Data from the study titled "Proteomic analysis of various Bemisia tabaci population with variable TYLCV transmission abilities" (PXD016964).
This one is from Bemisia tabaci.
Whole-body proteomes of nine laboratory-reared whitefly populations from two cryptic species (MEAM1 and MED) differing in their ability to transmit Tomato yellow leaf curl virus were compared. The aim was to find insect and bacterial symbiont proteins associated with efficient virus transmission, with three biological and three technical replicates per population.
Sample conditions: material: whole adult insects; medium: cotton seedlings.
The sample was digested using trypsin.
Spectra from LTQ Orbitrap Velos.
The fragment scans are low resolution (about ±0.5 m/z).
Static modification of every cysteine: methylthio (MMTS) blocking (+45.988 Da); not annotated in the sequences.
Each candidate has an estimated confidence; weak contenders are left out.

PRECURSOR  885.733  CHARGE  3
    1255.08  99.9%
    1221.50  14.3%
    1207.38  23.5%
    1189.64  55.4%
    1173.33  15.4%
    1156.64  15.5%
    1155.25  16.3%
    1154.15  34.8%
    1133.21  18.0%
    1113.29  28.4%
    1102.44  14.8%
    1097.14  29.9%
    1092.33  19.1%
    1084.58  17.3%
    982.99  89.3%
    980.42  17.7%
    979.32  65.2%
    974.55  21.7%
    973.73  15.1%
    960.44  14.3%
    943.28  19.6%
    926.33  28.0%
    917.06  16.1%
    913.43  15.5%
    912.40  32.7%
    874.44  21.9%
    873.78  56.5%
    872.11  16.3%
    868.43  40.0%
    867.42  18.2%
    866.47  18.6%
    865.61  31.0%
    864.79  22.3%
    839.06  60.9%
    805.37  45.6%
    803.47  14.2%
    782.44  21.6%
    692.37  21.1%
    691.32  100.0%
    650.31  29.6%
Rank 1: EMMKDPEVAAAFQDISSNPMNAMK
Match confidence: 99%
PTMs: none
Monoisotopic mass: 2654.1849 Da
Cleavages seen: 12 of 23
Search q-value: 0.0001
Protein match: STI1 domain-containing protein (BEMITA_LOCUS6957, A0A9P0ABE8)
Taxon: Bemisia tabaci
Order not shown by the fragments: E1-V8, F12-Q13, P19-M20
Peak labels: y6 = 691.32 | y6 13C = 692.37 | b14 2+ = 782.44 | y7 = 805.37 | b15 2+ = 839.06 | b17-H2O 2+ = 917.06 | b17 2+ = 926.33 | b8-NH3 = 943.28 | b8 = 960.44 | y9 = 979.32 | y9 13C = 980.42 | b18 2+ = 982.99 | y10 = 1092.33 | b20 2+ = 1097.14 | b10 = 1102.44 | b21 2+ = 1154.15 | b11 = 1173.33 | b22 2+ = 1189.64 | y11 = 1207.38 | b23 2+ = 1255.08